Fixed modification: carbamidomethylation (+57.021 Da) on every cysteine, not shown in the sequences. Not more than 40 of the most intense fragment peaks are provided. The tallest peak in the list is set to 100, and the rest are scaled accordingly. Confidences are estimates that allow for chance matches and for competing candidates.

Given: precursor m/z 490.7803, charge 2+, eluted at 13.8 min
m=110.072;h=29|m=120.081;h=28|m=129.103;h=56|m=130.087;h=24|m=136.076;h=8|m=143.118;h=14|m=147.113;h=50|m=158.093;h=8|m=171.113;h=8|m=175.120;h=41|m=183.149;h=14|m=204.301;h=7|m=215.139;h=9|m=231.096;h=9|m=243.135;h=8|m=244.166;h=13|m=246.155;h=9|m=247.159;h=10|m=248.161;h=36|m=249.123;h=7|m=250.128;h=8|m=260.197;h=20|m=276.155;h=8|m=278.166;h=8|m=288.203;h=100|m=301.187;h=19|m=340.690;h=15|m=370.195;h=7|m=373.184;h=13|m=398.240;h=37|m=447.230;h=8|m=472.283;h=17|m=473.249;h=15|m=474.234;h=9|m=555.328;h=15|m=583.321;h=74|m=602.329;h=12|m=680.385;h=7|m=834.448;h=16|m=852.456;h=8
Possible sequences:
1. SERPLPPGK (0.98)
PTMs: none; Precursor error: +1.0 ppm; Matched intensity: 40%; Source protein: Titin (TTN, Q8WZ42); Taxon: Homo sapiens; Precursor neutral mass: 979.546 Da; Peptide ends: one end was not made by the enzyme
Peak annotations: y1 (147.113); y3 (301.187); y4 (398.240); b3 (373.184); b5 (583.321); b6++ (340.690); b8 (834.448); y1-H2O (129.103); y1-NH3 (130.087); a5 (555.328)

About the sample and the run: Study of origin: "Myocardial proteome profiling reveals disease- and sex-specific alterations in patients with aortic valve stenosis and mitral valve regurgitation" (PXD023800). Origin (species): Homo sapiens. Left ventricular myocardial biopsies from patients with aortic valve stenosis, mitral valve regurgitation and healthy donor hearts were profiled by label-free proteomics to find disease- and sex-specific protein changes. Individual samples were measured on an Orbitrap Fusion, and a pooled reference peptide mix from all groups was measured on a Q Exactive HF-X. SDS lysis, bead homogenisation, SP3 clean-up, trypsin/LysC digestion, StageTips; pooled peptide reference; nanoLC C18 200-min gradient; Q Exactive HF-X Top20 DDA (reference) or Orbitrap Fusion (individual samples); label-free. Recorded for this sample: run type: pooled QC; method: Q Exactive HF-X, label-free data-dependent acquisition, unfractionated. Protease for the digest: trypsin. Fragmentation type: HCD.